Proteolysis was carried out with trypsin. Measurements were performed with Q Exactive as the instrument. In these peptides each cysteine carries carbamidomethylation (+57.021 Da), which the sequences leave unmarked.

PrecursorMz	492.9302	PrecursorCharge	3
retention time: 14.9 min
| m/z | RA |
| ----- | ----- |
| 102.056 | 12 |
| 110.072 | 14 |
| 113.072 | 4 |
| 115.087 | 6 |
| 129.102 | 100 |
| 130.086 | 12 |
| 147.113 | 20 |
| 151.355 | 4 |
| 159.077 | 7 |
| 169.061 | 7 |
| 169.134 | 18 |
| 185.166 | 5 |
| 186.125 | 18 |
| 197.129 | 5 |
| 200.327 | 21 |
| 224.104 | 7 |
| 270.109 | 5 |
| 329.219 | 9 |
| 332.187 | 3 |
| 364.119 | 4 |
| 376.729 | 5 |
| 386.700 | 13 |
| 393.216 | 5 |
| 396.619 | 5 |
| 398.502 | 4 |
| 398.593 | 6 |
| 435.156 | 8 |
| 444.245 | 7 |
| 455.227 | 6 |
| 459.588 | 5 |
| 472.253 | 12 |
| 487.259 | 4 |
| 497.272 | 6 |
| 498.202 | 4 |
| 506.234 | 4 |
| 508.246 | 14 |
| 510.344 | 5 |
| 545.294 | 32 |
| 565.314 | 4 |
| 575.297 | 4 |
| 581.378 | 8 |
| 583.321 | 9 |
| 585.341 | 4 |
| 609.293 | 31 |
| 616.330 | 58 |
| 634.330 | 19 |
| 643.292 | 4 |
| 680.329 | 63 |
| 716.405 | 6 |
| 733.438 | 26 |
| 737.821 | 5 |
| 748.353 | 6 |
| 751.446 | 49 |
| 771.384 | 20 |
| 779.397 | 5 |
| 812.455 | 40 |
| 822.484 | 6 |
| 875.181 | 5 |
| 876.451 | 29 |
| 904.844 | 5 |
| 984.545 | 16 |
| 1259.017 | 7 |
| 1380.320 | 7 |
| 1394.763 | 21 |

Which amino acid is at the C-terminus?
The residue is lysine (K).

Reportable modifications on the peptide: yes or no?
Yes, the peptide has oxidation on M12.

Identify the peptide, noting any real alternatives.
EGTGKKPVATDM(ox)VK
Chance of being right: 99%
Also possible: n/a

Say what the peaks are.
129.102 is y1-H2O, 680.329 is y6, 616.330 is y6-CH4SO, 812.455 is y8-CH4SO, 545.294 is y5-CH4SO, 609.293 is y5, 876.451 is y8, 147.113 is y1, 508.246 is y4, 130.086 is y1-NH3, 102.056 is a1, 583.321 is b6-H2O, 329.219 is y3-CH4SO, 435.156 is int(ATDM(ox)), 444.245 is y4-CH4SO, 169.061 is b2-H2O, 159.077 is a2, 455.227 is b5-H2O, 270.109 is b3-H2O, 779.397 is y7, 393.216 is y3, 364.119 is int(TDM(ox)), 487.259 is p-NH3(3+)

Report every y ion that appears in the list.
y1, y3, y4, y5, y6, y7 and y8.

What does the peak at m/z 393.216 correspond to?
The ion y3 accounts for m/z 393.216: the last 3 residues (MVK), charge 1+.

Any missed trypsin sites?
1 missed: after K5.